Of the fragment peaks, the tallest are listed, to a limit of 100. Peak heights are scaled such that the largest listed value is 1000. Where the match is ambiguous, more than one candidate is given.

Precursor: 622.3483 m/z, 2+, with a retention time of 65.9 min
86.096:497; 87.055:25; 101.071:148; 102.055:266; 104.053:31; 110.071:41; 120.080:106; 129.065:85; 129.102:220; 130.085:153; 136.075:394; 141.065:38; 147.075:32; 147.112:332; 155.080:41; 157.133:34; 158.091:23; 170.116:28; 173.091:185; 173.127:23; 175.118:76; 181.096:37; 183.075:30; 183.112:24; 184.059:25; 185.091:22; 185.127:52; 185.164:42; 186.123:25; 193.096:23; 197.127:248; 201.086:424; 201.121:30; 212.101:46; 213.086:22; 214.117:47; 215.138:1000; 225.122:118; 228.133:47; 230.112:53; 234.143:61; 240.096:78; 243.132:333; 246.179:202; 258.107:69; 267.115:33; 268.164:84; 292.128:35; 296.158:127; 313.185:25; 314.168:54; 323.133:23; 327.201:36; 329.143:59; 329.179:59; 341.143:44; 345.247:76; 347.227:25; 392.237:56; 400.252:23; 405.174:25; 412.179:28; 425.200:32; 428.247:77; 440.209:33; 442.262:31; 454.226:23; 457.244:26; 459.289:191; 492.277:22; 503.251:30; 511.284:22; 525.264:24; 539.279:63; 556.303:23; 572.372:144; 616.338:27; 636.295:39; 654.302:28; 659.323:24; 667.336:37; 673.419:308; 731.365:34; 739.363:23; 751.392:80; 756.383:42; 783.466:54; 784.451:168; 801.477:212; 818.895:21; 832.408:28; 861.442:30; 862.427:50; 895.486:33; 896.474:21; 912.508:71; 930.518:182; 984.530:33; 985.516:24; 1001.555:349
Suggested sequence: ELAEQTLNVVK (99%)
Formula: C54H94N14O19; Precursor mass error: +0.1 ppm; Matched intensity: 73%; Bond coverage: 9 of 10; From protein: ATP-dependent RNA helicase (DDX1, A0A671WIC3); Residues: 297-307; Taxon: Sparus aurata; Order not shown by the fragments: E1-L2
Assigned peaks: y1 at 147.112 | y2 at 246.179 | y3 at 345.247 | y4 at 459.289 | y5 at 572.372 | y6 at 673.419 | y7 at 801.477 | y8 at 930.518 | y9 at 1001.555 | b2 at 243.132 | b3 at 314.168 | y1-H2O at 129.102 | y1-NH3 at 130.085 | y4-NH3 at 442.262 | y7-H2O at 783.466 | y7-NH3 at 784.451 | y7-H2O^2+ at 392.237 | y8-H2O at 912.508 | y9-NH3 at 984.530 | y9-H2O^2+ at 492.277 | b2-H2O at 225.122 | b3-H2O at 296.158 | b4-H2O at 425.200 | b6-H2O at 654.302 | a1 at 102.055 | a2 at 215.138 | int. LA-CO at 157.133 | int. AE-CO at 173.091 | int. AE-H2O at 183.075 | int. LA at 185.127 | int. NV-CO at 186.123 | int. AE at 201.086 | int. QT-H2O at 212.101 | int. NV at 214.117 | int. LN at 228.133 | int. QT at 230.112 | int. EQ-H2O at 240.096 | int. EQ at 258.107 | int. NVV at 313.185 | int. LNV at 327.201 | int. AEQ at 329.143 | int. TLN at 329.179 | int. TLNV at 428.247 | imm L/I at 86.096 | imm N at 87.055 | imm Q at 101.071

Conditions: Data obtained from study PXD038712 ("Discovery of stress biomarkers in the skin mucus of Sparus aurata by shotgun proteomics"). In terms of species, the sample is from Sparus aurata. Experimental condition: material: skin mucus; treatment: hypoxia. Protein digestion was performed with trypsin. For these measurements the instrument was Q Exactive.